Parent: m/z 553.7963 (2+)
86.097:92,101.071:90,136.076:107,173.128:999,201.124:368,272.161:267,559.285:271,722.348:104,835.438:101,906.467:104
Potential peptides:
  TVALYPEGTR: 90%
Mods: none | Formula: C49H79N13O16 | Precursor mass error: +1.1 ppm | Measured neutral mass: 1105.578 Da | Residues whose order the peaks leave open: T1-V2, P6-R10
Identified fragments:
173.128  a2
201.124  b2
559.285  y5
272.161  b3
136.076  imm. Y
906.467  y8
722.348  y6
835.438  y7
86.097  imm. L/I

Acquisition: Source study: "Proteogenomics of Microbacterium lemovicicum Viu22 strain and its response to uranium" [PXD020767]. Sampled organism(s): Microbacterium sp. LEw-1055. Experimental condition: strain: Viu22. Cleaved with trypsin. The instrument in this experiment was Q Exactive HF.